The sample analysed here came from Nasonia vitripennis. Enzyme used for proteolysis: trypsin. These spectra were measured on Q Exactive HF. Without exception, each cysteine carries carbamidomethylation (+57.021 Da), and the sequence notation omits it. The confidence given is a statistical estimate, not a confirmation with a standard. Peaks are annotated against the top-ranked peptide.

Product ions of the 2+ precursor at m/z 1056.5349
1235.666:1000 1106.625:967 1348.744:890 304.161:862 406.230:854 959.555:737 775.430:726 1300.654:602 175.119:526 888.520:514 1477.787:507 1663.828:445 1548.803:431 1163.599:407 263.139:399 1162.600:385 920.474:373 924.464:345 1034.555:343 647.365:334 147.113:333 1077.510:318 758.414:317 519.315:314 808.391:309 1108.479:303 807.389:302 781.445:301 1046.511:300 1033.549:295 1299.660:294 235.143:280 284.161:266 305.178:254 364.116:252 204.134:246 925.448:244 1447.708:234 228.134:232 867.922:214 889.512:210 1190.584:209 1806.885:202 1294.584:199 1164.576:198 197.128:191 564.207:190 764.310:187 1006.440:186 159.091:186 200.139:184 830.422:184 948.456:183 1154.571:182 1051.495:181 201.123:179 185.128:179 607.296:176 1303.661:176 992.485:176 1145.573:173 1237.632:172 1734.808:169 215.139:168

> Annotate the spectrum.
147.113: y1; 185.128: internal-AI; 197.128: internal-IT-H2O; 201.123: b2; 204.134: y2; 215.139: internal-IT; 284.161: b3-H2O; 305.178: y3; 364.116: internal-TM(ox)D; 406.230: y4; 519.315: y5; 647.365: y6; 758.414: y7-NH3; 764.310: b7; 775.430: y7; 888.520: y8; 959.555: y9; 1006.440: b9; 1106.625: y10; 1235.666: y11; 1348.744: y12; 1477.787: y13; 1548.803: y14; 1663.828: y15

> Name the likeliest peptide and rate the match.
1) VTTM(ox)DAELEFAIQQITTGK (very high, 99%)